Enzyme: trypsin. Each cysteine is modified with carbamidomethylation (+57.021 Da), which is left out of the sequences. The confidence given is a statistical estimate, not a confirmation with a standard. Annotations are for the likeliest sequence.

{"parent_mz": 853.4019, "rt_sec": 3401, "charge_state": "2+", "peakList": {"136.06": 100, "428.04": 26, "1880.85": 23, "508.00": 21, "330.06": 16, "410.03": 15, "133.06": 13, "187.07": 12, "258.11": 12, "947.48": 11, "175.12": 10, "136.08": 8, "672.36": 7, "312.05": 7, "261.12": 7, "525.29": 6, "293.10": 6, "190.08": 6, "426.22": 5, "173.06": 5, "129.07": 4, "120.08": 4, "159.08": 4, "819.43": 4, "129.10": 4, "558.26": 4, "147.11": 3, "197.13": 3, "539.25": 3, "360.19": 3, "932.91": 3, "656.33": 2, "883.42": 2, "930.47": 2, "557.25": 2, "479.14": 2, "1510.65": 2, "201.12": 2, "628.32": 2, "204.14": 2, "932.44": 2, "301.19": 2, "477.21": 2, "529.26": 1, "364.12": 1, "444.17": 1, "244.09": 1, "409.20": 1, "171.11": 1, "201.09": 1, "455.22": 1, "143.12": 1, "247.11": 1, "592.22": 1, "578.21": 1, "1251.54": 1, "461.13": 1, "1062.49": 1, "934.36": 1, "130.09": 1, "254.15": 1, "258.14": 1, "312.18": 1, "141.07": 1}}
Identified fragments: [(133.06, "y1"), (190.08, "y2"), (261.12, "y3"), (129.07, "b2"), (258.11, "b3"), (444.17, "b5"), (557.25, "b6"), (656.33, "b7"), (173.06, "y2-NH3"), (244.09, "y3-NH3"), (539.25, "b6-H2O"), (529.26, "a6")]
Best candidate: GAEEGIVVDSEM(+15.99)LVAGN
How sure: 90%
Modified residues: oxidation on M12; Theoretical neutral mass: 1704.7876 Da; Precursor neutral mass: 1704.789 Da; Residues whose order the peaks leave open: G1-A2, E4-G5, V8-V14